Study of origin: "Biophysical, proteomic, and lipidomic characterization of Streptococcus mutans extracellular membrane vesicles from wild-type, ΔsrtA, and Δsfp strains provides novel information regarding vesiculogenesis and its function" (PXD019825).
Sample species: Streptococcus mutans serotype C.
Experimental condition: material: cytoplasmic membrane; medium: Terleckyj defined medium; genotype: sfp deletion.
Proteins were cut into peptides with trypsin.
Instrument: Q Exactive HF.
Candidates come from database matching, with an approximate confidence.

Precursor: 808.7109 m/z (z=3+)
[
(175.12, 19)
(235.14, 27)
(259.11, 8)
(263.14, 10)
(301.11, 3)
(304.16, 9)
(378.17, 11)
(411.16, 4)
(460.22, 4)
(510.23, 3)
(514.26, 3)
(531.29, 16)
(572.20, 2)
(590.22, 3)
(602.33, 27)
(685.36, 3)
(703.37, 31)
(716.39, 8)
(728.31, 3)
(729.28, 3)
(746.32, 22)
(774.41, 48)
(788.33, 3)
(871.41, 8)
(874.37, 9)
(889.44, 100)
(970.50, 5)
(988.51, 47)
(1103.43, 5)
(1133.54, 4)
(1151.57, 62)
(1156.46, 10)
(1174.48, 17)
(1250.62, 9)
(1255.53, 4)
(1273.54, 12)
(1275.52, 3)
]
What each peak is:
175.12: y1
235.14: internal VY-CO
259.11: b3
263.14: internal VY
301.11: internal GAGN(deam)
304.16: y2
378.17: internal YVD
514.26: y4-NH3
531.29: y4
590.22: b6
602.33: y5
685.36: y6-H2O
703.37: y6
728.31: b8-H2O
729.28: b8-NH3
746.32: b8
774.41: y7
874.37: b10
889.44: y8
970.50: y9-H2O
988.51: y9
1103.43: b13
1151.57: y10
1156.46: b14-H2O
1174.48: b14
1255.53: b15-H2O
1273.54: b15
Possible sequences:
1. SGNPSM(ox)GVGAGN(deam)GAVYVDATANLER (high, 90%)
Chemical formula: C99H158N30O39S; Precursor error: +3.5 ppm; Matched intensity: 91%; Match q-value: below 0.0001; Organism: Streptococcus mutans; Order taken from the database: S1-N3, P4-M6, G7-V8, G9-A10, G11-G13, N22-L23